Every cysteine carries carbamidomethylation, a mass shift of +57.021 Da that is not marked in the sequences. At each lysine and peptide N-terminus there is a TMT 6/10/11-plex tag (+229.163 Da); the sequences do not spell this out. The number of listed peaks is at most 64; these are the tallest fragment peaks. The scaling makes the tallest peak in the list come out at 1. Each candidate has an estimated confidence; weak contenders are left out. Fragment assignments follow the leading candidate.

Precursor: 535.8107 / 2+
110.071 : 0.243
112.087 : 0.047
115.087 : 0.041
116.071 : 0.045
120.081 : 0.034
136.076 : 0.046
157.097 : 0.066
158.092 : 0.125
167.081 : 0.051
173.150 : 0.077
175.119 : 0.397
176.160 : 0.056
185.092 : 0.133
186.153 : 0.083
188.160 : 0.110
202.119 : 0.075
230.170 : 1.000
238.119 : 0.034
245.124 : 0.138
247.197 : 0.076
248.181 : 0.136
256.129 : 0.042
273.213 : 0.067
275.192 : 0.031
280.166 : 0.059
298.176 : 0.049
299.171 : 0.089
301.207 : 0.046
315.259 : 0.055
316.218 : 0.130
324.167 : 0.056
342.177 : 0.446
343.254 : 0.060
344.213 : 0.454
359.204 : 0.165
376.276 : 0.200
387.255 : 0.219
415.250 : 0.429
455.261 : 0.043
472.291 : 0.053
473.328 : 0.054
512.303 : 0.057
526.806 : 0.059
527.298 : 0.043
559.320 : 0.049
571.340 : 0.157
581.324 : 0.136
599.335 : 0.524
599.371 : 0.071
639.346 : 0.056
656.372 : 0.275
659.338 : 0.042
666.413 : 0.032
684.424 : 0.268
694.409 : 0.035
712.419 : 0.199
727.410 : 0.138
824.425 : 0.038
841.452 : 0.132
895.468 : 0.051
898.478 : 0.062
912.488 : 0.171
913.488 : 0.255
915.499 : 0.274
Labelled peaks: 112.09 immonium R-NH3 | 157.10 PS-CO internal | 158.09 y1-NH3 | 167.08 PS-H2O internal | 175.12 y1 | 185.09 PS internal | 230.17 intact tag | 238.12 APS-H2O internal | 245.12 y2-NH3 | 256.13 APS internal | 280.17 y5 2+ | 298.18 PSL internal | 316.22 a1 | 342.18 y3-NH3 | 344.21 b1 | 359.20 y3 | 387.26 a2 | 415.25 b2 | 455.26 y4-NH3 | 472.29 y4 | 512.30 b3 | 526.81 parent-H2O 2+ | 527.30 parent-NH3 2+ | 559.32 y5 | 571.34 a4 | 581.32 b4-H2O | 599.34 b4 | 639.35 y6-NH3 | 656.37 y6 | 684.42 a5 | 694.41 b5-H2O | 712.42 b5 | 727.41 y7
Assignment: NAPSLPSR (almost certain, 99%)
Mods: only the fixed ones
Order taken from the database: P6-S7

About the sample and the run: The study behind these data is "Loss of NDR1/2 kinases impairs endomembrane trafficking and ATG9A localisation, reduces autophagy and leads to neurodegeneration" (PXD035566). Sample: Mus musculus. Sample details: strain: C57BL/6J background; material: hippocampus; time: postnatal day 20; extract: total proteome (phospho-enrichment flow-through), high-pH reversed-phase fraction; tmt mix: 5 control and 5 Ndr1/2 double knockout hippocampi; fraction: high-pH fraction 4. Proteolysis: trypsin. Run on Orbitrap Eclipse, fragmented with HCD.